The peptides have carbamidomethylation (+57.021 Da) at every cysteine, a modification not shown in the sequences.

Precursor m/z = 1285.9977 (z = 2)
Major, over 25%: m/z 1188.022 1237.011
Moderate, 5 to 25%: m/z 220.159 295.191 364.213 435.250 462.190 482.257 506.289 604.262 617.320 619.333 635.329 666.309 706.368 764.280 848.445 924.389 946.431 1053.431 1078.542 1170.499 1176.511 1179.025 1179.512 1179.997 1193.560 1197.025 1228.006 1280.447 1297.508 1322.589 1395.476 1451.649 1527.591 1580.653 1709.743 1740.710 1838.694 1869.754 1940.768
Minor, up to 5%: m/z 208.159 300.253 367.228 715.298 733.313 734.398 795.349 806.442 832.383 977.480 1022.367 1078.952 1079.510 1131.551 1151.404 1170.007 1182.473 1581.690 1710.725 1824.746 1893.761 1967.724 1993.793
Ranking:
  SK[+4.0251]FDS[+79.9663]DEEEEDTENVEAAS[+79.9663]SGK[+4.0251] [fairly high, 90%]
  SK[+4.0251]FDS[+79.9663]DEEEEDTENVEAASS[+79.9663]GK[+4.0251] [very low, 5%]
The site of the modification is ambiguous.
Modifications: a SILAC label on K2, phosphorylation on S5, phosphorylation on S19 and a SILAC label on K22 | Formula: C96H141[2H]8N25O53P2 | Explained intensity: 60% | Backbone bonds with an ion: 15 of 21 | Protein match: Arginine/serine-rich protein PNISR (PNISR, Q8TF01) | Position in protein: 286-307 | Observed mass: 2569.981 Da
Explained peaks for the leading candidate:
m/z 208.159: y2
m/z 295.191: y3
m/z 462.190: y4
m/z 604.262: y6
m/z 733.313: y7
m/z 832.383: y8
m/z 946.431: y9
m/z 1176.511: y11
m/z 220.159: b2
m/z 367.228: b3
m/z 482.257: b4
m/z 764.280: b6
m/z 1022.367: b8
m/z 1151.404: b9
m/z 1280.447: b10
m/z 1395.476: b11
m/z 1838.694: b15
m/z 1967.724: b16
m/z 364.213: y4-H3PO4
m/z 435.250: y5-H3PO4
m/z 506.289: y6-H3PO4
m/z 635.329: y7-H3PO4
m/z 715.298: y7-H2O
m/z 734.398: y8-H3PO4
m/z 848.445: y9-H3PO4
m/z 977.480: y10-H3PO4
m/z 1078.542: y11-H3PO4
m/z 1193.560: y12-H3PO4
m/z 1322.589: y13-H3PO4
m/z 1451.649: y14-H3PO4
m/z 1709.743: y16-H3PO4
m/z 1824.746: y17-H3PO4
m/z 666.309: b6-H3PO4
m/z 795.349: b7-H3PO4
m/z 924.389: b8-H3PO4
m/z 1053.431: b9-H3PO4
m/z 1182.473: b10-H3PO4
m/z 1297.508: b11-H3PO4
m/z 1527.591: b13-H3PO4
m/z 1740.710: b15-H3PO4
m/z 1869.754: b16-H3PO4
m/z 1940.768: b17-H3PO4
m/z 1237.011: parent-H3PO4++

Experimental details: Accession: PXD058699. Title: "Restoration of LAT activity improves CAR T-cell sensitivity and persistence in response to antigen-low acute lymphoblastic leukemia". Derived from Homo sapiens. Recorded for this sample: strain: Jurkat (CD22BBz CAR clone) co-incubated with NALM6; material: cells; time: 15 min co-incubation; extract: phosphopeptides (TiO2 and Fe-NTA enrichment); fraction: high pH fraction 5. The proteins were cleaved with trypsin. Instrument: Q Exactive HF-X (fragmentation by HCD).